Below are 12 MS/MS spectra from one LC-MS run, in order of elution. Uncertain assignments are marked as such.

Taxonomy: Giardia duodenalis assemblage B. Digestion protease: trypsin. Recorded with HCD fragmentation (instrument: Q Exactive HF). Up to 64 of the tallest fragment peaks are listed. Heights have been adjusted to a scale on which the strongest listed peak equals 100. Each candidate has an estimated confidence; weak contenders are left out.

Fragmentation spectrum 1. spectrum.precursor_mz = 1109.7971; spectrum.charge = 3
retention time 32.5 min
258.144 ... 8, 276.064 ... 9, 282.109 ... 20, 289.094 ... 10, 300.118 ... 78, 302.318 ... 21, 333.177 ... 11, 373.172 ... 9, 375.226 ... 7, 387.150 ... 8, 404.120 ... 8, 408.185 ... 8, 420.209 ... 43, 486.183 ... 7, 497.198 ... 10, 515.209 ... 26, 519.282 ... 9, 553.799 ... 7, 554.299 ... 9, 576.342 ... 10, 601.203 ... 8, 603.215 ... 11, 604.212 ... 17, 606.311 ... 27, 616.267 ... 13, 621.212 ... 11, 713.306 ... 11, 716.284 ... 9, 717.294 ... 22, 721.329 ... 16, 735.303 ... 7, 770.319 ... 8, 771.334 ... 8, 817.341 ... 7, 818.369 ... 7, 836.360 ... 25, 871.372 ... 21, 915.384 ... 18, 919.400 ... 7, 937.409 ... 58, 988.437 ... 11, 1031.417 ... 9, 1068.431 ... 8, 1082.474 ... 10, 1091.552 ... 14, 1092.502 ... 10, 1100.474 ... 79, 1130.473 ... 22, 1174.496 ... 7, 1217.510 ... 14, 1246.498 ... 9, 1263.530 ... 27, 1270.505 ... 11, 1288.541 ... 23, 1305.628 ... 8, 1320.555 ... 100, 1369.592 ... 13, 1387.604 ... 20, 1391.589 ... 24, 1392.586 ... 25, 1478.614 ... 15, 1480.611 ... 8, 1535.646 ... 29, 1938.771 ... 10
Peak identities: y3 +DAK = 333.177, y4 +S = 420.209, y5 +V = 519.282, y6 +S = 606.311, y7 +D = 721.329, y8 +D = 836.360, y9 +T = 937.409, y10 +Y = 1100.474, y11 +Y = 1263.530, y12 +G = 1320.555, y13 +A = 1391.589, y14 +S = 1478.614, y15 +G = 1535.646, y18 +DC(cam)Q = 1938.771, b5 = 515.209, b7 +PT = 713.306, b8 +G = 770.319, b9 +T = 871.372, b10 +C(cam) = 1031.417, b11 +V = 1130.473, b12 +S = 1217.510, b13 +A = 1288.541, b14 +V = 1387.604, y9-H2O = 919.400, y10-H2O = 1082.474, y11-NH3 = 1246.498, b5-H2O = 497.198, b14-H2O = 1369.592, VSA internal = 258.144, DC(cam) internal = 276.064, PSD-H2O internal = 282.109, C(cam)Q internal = 289.094, PSD internal = 300.118, SAVD internal = 373.172, DC(cam)Q internal = 404.120, y13 M+1 = 1392.586
Possible identities:
  TNPSDPTGTC(cam)VSAVDC(cam)QGSAGYYTDDSVSDAK picked at isotope +2, 99%
Modifications: carbamidomethylation on C10 and carbamidomethylation on C16 | Monoisotopic mass: 3324.3671 Da | Bonds covered: 22 of 31 | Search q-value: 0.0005

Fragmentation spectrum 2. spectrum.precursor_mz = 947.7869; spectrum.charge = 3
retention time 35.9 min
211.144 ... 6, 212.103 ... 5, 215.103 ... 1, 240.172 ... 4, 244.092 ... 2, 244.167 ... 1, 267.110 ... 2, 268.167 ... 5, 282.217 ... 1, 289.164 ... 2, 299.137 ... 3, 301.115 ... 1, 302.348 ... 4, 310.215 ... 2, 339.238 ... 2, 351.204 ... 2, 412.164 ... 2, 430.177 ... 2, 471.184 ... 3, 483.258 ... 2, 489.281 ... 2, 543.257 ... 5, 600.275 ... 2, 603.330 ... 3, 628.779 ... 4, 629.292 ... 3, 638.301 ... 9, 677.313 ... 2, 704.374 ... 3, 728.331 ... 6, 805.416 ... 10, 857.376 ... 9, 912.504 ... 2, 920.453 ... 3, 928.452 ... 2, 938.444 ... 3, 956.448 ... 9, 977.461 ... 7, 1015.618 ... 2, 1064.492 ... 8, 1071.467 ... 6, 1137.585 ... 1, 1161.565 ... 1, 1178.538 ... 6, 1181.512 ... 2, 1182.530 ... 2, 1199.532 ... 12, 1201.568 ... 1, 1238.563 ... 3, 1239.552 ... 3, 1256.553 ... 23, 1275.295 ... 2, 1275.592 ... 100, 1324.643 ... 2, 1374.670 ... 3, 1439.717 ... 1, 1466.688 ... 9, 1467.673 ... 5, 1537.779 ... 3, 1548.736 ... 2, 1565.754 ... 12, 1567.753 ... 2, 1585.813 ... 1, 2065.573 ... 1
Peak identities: y2 +NR = 289.164, y4 +SL = 489.281, y5 +N = 603.330, y6 +T = 704.374, y7 +T = 805.416, y8 +D = 920.453, y9 +G = 977.461, y10 +S = 1064.492, y11 +N = 1178.538, y12 +P = 1275.592, y12++ = 638.301, y13 +V = 1374.670, b2 +HE = 267.110, b3 +Y = 430.177, b4 +L = 543.257, b5 +G = 600.275, b6 +Q = 728.331, b7 +E = 857.376, b8 +V = 956.448, b9 +D = 1071.467, b10 +Q = 1199.532, b11 +G = 1256.553, b11++ = 628.779, b12++ +P = 677.313, b13 +L = 1466.688, b14 +V = 1565.754, y12-H2O++ = 629.292, y15-NH3 = 1567.753, b3-H2O = 412.164, b8-H2O = 938.444, b10-H2O = 1181.512, b11-H2O = 1238.563, b11-NH3 = 1239.552, b14-NH3 = 1548.736, a8 = 928.452, PL internal = 211.144, PN internal = 212.103, VD internal = 215.103, DQ internal = 244.092, GPL internal = 268.167, PNS internal = 299.137, DQG internal = 301.115, PLV internal = 310.215, PNSGD internal = 471.184
Possible identities:
  HEYLGQEVDQGPLVPNSGDTTNSLNR picked at isotope +1, 99%
Modifications: none | Monoisotopic mass: 2839.3373 Da | Bonds covered: 22 of 25 | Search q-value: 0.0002

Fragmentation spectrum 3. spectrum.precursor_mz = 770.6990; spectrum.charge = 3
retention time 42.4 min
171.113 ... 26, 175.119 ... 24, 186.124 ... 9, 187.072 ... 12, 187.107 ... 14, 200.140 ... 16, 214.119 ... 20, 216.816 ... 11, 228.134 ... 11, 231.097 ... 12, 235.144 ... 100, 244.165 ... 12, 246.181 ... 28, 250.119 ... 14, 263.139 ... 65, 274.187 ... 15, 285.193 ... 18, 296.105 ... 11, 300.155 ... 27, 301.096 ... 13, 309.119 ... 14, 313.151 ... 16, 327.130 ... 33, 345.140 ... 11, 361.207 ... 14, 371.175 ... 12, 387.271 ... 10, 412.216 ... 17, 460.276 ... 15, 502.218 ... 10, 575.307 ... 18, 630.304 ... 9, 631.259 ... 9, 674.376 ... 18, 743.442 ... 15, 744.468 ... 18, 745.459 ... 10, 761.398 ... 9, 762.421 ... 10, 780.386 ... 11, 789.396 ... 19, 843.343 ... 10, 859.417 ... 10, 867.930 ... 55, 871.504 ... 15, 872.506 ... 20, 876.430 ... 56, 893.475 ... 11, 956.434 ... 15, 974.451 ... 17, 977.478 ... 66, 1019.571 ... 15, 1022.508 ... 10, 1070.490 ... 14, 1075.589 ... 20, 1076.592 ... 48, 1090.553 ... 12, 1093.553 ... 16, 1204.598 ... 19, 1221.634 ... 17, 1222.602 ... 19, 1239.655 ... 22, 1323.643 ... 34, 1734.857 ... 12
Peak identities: y2 +VK = 246.181, y3 +D = 361.207, y4 +V = 460.276, y5 +D = 575.307, y6 +V = 674.376, y7 +D = 789.396, y8 +S = 876.430, y9 +T = 977.478, y10 +L = 1090.553, y11 +N = 1204.598, b3 +ESQ = 345.140, b8 = 974.451, b3-H2O = 327.130, b7-H2O = 843.343, b8-H2O = 956.434, PC(cam)L internal = 371.175, PC(cam)LM internal = 502.218
Possible identities:
  ESQMKPC(cam)LMNLTSDVDVDVK picked at isotope +1, 99%
Modifications: carbamidomethylation on C7 | Monoisotopic mass: 2308.0749 Da | Bonds covered: 12 of 19 | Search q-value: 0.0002

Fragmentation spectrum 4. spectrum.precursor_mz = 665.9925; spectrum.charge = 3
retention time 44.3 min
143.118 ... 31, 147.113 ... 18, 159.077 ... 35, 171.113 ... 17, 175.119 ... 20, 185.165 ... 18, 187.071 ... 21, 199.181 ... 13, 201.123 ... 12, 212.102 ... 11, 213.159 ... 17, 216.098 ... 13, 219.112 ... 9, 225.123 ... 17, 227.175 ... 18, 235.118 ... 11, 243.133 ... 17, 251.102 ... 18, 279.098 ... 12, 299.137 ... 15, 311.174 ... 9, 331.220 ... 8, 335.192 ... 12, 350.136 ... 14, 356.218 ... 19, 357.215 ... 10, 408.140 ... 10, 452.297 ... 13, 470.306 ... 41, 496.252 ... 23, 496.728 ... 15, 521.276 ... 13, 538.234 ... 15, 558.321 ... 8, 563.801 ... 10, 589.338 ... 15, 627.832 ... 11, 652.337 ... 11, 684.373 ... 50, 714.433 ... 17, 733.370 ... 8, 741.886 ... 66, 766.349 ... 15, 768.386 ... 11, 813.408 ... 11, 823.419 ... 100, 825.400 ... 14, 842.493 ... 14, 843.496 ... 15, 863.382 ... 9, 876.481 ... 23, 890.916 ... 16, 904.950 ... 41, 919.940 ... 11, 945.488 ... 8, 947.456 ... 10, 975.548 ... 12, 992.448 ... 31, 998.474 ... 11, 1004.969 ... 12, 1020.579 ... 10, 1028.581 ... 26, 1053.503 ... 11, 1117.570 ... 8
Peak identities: y1 +R = 175.119, y2 +R = 331.220, y9++ = 563.801, y10++ +Q = 627.832, y11++ +L = 684.373, y12++ +D = 741.886, y13++ +Y = 823.419, y14++ +Y = 904.950, b2 +DA = 187.071, b3 +Y = 350.136, y12-NH3++ = 733.370, a2 = 159.077
Possible identities:
  DAYYDLQSLLSEHERR picked at isotope +1, 99%
Modifications: none | Monoisotopic mass: 1993.9494 Da | Bonds covered: 8 of 15 | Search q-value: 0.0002

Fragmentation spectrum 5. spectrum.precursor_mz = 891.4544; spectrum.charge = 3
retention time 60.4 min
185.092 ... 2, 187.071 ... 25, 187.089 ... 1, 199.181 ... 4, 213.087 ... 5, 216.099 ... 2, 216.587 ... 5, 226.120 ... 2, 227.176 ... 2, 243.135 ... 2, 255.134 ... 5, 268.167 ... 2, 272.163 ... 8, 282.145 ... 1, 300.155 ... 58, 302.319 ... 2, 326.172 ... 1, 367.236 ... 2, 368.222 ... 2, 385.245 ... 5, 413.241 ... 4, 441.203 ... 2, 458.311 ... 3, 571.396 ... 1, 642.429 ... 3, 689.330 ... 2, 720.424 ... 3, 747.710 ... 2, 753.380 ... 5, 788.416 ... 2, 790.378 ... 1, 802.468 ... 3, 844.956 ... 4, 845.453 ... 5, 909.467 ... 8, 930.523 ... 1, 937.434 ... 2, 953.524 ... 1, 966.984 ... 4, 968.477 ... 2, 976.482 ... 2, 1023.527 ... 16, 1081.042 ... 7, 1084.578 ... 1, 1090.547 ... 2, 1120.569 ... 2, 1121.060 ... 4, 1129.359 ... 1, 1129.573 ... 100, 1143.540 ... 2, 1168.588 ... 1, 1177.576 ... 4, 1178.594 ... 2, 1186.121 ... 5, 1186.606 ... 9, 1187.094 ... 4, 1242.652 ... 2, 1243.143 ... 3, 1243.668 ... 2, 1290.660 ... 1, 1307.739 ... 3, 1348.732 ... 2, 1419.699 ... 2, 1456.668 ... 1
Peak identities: y4 = 458.311, y5 +L = 571.396, y6 +A = 642.429, y7 +C(cam) = 802.468, y8 +Q = 930.523, y9 +C(cam) = 1090.547, y10 +S = 1177.576, y11 +I = 1290.660, y12 +E = 1419.699, y13++ +R = 788.416, y14++ +I = 844.956, y15++ +E = 909.467, y16++ +D = 966.984, y17++ +L = 1023.527, y18++ +D = 1081.042, y19++ +P = 1129.573, y20++ +L = 1186.121, y21++ +L = 1242.652, b2 +GE = 187.071, b3 +L = 300.155, b4 +L = 413.241, y19-H2O++ = 1120.569, y19-NH3++ = 1121.060, b3-H2O = 282.145, a3 = 272.163, a4 = 385.245, PD-CO internal = 185.092, LL-CO internal = 199.181, PD internal = 213.087, LL internal = 227.176, EL internal = 243.135, LPD internal = 326.172, y14++ M+1 = 845.453, y21++ M+1 = 1243.143
Possible identities:
  GELLPDLDEIREISC(cam)QC(cam)ALGLIR picked at isotope +2, 99%
Modifications: carbamidomethylation on C15 and carbamidomethylation on C17 | Monoisotopic mass: 2669.3517 Da | Bonds covered: 18 of 22 | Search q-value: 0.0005

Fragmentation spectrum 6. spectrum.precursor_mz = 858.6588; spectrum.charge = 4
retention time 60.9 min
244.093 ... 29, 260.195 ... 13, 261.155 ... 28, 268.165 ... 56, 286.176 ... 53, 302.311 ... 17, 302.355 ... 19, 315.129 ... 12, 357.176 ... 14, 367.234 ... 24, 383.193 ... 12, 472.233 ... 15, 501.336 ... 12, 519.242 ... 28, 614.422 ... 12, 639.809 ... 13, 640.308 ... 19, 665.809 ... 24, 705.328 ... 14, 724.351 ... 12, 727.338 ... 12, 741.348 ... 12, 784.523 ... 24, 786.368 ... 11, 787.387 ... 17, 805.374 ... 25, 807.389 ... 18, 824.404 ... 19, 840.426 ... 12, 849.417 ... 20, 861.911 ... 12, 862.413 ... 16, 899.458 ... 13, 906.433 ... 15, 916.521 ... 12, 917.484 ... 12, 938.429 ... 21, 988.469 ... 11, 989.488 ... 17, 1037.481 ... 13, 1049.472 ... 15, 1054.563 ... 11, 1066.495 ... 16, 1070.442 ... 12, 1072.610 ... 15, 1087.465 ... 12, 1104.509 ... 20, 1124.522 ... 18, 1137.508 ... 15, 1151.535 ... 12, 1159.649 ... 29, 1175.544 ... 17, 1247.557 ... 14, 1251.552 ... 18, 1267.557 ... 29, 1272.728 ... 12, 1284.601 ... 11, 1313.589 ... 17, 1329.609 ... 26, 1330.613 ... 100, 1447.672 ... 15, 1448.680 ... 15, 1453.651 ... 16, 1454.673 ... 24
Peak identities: y7 = 807.389, y8 +M = 938.429, y9 +Q = 1066.495, y10 +A = 1137.508, y11 +N = 1251.552, b9 = 1037.481, b9++ = 519.242, b11++ +IQ = 639.809, b12++ +M = 705.328, b14++ +AE = 805.374, b15++ +L = 861.911, y9-NH3 = 1049.472, b11++ M+1 = 640.308, b15++ M+1 = 862.413
Possible identities:
  RTHEAQANEIQMAELLDN(deam)LNAQMDEIATMK picked at isotope +2, 65%
  RTHEAQANEIQMAELLDNLNAQMDEIATMK picked at isotope +3, 10%
  RTHEAQANEIQMAELLDNLN(deam)AQMDEIATMK picked at isotope +2, 10%
The 1 Da shift has two readings: isotope or deamidation.

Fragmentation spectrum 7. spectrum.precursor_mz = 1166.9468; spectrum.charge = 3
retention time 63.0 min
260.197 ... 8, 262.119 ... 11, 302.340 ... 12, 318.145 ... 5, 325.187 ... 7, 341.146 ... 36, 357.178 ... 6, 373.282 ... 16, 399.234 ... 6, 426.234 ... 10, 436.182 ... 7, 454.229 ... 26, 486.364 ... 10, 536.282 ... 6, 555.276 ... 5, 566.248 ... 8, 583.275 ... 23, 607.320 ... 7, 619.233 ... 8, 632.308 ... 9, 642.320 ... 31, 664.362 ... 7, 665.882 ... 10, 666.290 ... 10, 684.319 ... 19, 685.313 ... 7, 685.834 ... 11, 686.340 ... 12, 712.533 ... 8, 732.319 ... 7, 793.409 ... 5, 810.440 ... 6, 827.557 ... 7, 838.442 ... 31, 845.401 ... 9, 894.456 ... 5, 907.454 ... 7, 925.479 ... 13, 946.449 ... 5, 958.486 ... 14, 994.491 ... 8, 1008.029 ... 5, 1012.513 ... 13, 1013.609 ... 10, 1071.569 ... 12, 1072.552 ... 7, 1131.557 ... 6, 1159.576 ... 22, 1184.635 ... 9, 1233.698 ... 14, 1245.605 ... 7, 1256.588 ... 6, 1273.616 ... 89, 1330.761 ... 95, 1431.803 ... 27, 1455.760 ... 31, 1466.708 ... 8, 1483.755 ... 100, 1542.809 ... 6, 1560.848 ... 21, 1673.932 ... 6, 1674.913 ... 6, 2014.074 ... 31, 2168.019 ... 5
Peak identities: y2 +IK = 260.197, y3 +L = 373.282, y4 +I = 486.364, y6 +LL = 712.533, y7 +D = 827.557, y11 = 1233.698, y12 +P = 1330.761, y12++ = 665.882, y13 +T = 1431.803, y14 +E = 1560.848, y15 +L = 1673.932, y18 +PEN = 2014.074, b3 +RIE = 399.234, b5 +NE = 642.320, b7 +PV = 838.442, b8 +S = 925.479, b9 +S = 1012.513, b10 +F = 1159.576, b11 +N = 1273.616, b12++ +P = 685.834, b13 +L = 1483.755, b8-H2O = 907.454, b8-H2O++ = 454.229, b9-H2O = 994.491, b11-NH3 = 1256.588, a13 = 1455.760, FN internal = 262.119, PGY internal = 318.145, NPL internal = 325.187, NEP internal = 341.146, IEN internal = 357.178, SSFN internal = 436.182, PENLE internal = 583.275, PGYADD internal = 619.233, PVSSFN internal = 632.308, PLPENL internal = 664.362, PENLET internal = 684.319, b12++ M+1 = 686.340
Possible identities:
  RIENEPVSSFNPLPENLETPGYADDLLILIK picked at isotope +2, 95%
Modifications: none | Monoisotopic mass: 3495.8137 Da | Bonds covered: 19 of 30 | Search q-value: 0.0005

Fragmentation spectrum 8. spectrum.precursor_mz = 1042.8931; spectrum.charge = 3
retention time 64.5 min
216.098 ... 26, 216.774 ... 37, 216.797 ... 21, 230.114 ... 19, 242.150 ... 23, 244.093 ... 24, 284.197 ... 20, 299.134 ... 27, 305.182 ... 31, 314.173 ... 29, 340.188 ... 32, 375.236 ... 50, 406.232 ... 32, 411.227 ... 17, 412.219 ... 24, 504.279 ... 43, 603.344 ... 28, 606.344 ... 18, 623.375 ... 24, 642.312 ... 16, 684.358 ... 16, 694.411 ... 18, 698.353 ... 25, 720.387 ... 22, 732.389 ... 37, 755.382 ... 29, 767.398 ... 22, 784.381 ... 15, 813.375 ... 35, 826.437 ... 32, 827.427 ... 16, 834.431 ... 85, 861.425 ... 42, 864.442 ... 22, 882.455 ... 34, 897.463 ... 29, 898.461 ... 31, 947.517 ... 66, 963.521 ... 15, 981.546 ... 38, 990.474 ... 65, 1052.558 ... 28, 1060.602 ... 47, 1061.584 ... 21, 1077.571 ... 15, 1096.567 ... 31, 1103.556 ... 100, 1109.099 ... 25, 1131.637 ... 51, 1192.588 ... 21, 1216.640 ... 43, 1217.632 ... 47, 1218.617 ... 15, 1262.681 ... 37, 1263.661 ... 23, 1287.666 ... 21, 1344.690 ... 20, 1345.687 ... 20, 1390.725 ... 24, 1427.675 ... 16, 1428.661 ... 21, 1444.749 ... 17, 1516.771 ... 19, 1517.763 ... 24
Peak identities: y3 +SAK = 305.182, y4 +T = 406.232, y6 +SL = 606.344, y7 +N = 720.387, y8 +N = 834.431, y9 +L = 947.517, y10 +L = 1060.602, y11 +A = 1131.637, y12 +M = 1262.681, y13 +Q = 1390.725, b3 +VLA = 284.197, b6 +PLE = 623.375, b7 +A = 694.411, b10 +GMV = 981.546, b11 +D = 1096.567, b10-H2O = 963.521, LEA internal = 314.173, PLE internal = 340.188, APLE internal = 411.227
Possible identities:
  VLAPLEAGMVDPNGVSALQMALLNNSLTSAK picked at isotope +2, 80%
  VLAPLEAGMVDPN(deam)GVSALQMALLNNSLTSAK picked at isotope +1, 10%
The 1 Da shift has two readings: isotope or deamidation.

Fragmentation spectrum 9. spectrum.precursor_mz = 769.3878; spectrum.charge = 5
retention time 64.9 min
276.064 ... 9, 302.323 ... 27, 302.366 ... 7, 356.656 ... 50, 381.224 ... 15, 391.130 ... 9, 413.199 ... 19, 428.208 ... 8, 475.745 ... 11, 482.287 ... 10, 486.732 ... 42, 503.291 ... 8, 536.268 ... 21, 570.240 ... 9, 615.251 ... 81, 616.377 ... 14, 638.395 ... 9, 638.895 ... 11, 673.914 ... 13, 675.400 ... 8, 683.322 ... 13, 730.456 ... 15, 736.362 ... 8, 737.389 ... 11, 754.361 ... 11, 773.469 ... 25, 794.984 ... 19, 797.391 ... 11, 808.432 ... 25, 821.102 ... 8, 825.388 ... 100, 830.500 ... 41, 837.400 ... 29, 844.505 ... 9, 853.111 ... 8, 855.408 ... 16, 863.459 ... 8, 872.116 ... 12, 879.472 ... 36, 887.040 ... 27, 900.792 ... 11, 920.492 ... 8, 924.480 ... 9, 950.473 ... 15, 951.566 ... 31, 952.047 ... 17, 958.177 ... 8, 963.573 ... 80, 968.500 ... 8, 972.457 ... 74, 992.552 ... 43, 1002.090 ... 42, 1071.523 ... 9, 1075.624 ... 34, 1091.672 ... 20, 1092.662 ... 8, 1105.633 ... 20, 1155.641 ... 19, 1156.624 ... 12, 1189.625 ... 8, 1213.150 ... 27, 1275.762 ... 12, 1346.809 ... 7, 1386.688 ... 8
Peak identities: y5 = 503.291, y6 +L = 616.377, y9 +PHI = 963.573, y9++ = 482.287, y10 +K = 1091.672, y12++ +AL = 638.395, y13 +A = 1346.809, y13++ = 673.914, y14++ +L = 730.456, y15++ +E = 794.984, y16++ +A = 830.500, y17++ +L = 887.040, y18++ +E = 951.566, y19++ +T = 1002.090, y20++ +F = 1075.624, y21++ +C(cam) = 1155.641, y22++ +D = 1213.150, y25+++ +SGM = 900.792, y26+++ +A = 924.480, b6 = 615.251, b7++ +P = 356.656, b8 +I = 825.388, b8++ = 413.199, b9 +F = 972.457, b9++ = 486.732, b10 +V = 1071.523, b10++ = 536.268, a8 = 797.391, DC(cam) internal = 276.064, SGMD internal = 391.130, y12++ M+1 = 638.895
Possible identities:
  HYGDAAPIFVASGMDC(cam)FTELAELAALKPHILTVAGR picked at isotope +1, 90%
Modifications: carbamidomethylation on C16 | Monoisotopic mass: 3840.9331 Da | Bonds covered: 21 of 35 | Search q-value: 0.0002

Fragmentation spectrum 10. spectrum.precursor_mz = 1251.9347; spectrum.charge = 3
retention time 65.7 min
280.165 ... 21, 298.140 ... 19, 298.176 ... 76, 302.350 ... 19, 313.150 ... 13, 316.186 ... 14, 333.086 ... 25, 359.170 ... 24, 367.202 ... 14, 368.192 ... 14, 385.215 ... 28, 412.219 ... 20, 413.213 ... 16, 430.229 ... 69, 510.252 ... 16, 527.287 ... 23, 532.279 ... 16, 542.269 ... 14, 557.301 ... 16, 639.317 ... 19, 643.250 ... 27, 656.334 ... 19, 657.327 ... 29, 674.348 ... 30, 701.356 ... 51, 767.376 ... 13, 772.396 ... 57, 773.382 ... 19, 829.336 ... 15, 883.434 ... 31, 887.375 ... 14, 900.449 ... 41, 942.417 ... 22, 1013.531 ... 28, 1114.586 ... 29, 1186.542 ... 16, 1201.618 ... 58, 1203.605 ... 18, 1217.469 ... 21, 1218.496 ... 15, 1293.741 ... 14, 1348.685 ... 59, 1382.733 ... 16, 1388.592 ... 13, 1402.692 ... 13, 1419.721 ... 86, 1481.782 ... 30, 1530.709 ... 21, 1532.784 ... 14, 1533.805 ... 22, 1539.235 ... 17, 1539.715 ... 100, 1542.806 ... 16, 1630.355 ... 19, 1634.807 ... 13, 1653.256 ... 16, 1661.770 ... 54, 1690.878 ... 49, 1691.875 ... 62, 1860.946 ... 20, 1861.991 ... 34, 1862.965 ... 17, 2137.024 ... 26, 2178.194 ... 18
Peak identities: y3 +HTK = 385.215, y5 +TA = 557.301, y7 +GS = 701.356, y8 +A = 772.396, y9 +Q = 900.449, y10 +L = 1013.531, y11 +T = 1114.586, y12 +S = 1201.618, y13 +F = 1348.685, y14 +A = 1419.721, y15 +I = 1532.784, y17 +GT = 1690.878, y19 +GI = 1860.946, y29++ = 1539.235, b3 +TTL = 316.186, b4 +N = 430.229, b5 +P = 527.287, b6 +F = 674.348, y3-H2O = 367.202, y3-NH3 = 368.192, y9-NH3 = 883.434, y14-NH3 = 1402.692, y29-NH3++ = 1530.709, b3-H2O = 298.176, b4-H2O = 412.219, b5-NH3 = 510.252, b6-H2O = 656.334, b6-NH3 = 657.327, PAE internal = 298.140, C(cam)DG internal = 333.086, NPF internal = 359.170, y17 M+1 = 1691.875
Possible identities:
  TTLNPFPAETEDWIC(cam)DGIGTIAFSTLQAGSTAHTK picked at isotope +3, 99%
Modifications: carbamidomethylation on C15 | Monoisotopic mass: 3749.7883 Da | Bonds covered: 17 of 34 | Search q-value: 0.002

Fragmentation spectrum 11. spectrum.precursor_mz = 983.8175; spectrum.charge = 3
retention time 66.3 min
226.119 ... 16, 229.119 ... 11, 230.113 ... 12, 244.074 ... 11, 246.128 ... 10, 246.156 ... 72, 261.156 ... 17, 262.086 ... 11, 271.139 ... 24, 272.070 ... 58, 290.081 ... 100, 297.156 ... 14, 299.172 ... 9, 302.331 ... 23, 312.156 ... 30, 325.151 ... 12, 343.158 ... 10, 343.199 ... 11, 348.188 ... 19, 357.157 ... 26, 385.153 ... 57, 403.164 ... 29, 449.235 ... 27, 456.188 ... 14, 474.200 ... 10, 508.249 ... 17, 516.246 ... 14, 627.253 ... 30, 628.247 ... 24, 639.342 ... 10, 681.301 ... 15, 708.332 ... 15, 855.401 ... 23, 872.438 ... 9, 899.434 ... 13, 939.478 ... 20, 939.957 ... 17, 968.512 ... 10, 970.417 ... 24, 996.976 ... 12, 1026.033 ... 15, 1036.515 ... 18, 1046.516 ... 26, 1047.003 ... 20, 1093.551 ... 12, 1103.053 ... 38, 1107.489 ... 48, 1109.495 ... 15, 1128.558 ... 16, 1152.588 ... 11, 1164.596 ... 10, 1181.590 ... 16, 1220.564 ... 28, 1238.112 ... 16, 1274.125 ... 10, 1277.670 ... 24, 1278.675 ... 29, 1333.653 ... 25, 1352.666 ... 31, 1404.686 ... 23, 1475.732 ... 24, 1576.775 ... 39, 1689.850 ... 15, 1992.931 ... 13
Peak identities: y2 +NK = 261.156, y3 +S = 348.188, y4 +T = 449.235, y6 +C(cam)V = 708.332, y7 +F = 855.401, y8 +D = 970.417, y9 +H = 1107.489, y10 +L = 1220.564, y11 +L = 1333.653, y12 +A = 1404.686, y13 +A = 1475.732, y14 +T = 1576.775, y15 +I = 1689.850, y17++ +GM = 939.478, y18 +D = 1992.931, y18++ = 996.976, y19++ +V = 1046.516, y20++ +I = 1103.053, y21++ +V = 1152.588, y23++ +NG = 1238.112, b2 +EC(cam) = 290.081, b3 +I = 403.164, b4 +A = 474.200, b2-H2O = 272.070, b3-H2O = 385.153, b4-H2O = 456.188, b6-H2O = 627.253, b6-NH3 = 628.247, a2 = 262.086, NGV internal = 271.139, IAN internal = 299.172
Possible identities:
  EC(cam)IANGVIVDGMITAALLHDFC(cam)VTSNK picked at isotope +1, 98%
Modifications: carbamidomethylation on C2 and carbamidomethylation on C22 | Monoisotopic mass: 2947.4242 Da | Bonds covered: 21 of 26 | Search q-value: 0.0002

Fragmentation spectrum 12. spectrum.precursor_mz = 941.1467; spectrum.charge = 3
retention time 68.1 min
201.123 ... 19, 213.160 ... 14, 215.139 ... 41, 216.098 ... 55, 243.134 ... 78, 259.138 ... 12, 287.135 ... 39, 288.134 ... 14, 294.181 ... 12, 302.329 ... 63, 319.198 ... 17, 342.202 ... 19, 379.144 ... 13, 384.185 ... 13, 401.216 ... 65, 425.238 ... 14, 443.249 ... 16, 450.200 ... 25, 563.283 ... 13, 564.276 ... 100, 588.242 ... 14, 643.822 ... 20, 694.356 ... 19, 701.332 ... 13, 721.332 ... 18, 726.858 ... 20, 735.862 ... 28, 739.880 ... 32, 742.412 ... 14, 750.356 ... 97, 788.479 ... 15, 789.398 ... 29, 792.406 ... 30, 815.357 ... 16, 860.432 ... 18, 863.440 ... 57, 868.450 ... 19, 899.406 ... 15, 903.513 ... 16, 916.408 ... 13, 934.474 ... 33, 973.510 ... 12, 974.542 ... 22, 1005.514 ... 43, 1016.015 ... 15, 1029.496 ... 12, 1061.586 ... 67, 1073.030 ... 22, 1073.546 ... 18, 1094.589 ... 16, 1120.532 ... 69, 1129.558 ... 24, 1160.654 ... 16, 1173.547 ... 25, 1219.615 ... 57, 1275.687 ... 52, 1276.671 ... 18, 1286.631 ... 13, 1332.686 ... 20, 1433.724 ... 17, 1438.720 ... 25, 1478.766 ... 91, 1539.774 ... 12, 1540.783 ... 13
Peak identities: y3 +PER = 401.216, y4 +Y = 564.276, y5 +W = 750.356, y6 +I = 863.440, y7 +A = 934.474, y8 +A = 1005.514, y9 +D = 1120.532, y10 +V = 1219.615, y11 +L = 1332.686, y12 +T = 1433.724, b5 = 588.242, b6 +L = 701.332, b7 +N = 815.357, b8 +T = 916.408, b9 +L = 1029.496, b11 +SG = 1173.547, b12 +I = 1286.631, y2-NH3 = 287.135, y3-NH3 = 384.185, b8-NH3 = 899.406
Possible identities:
  IANC(cam)ELNTLSGITTLVDAAIWYPER picked at isotope +1, 99%
Modifications: carbamidomethylation on C4 | Monoisotopic mass: 2819.4164 Da | Bonds covered: 17 of 24 | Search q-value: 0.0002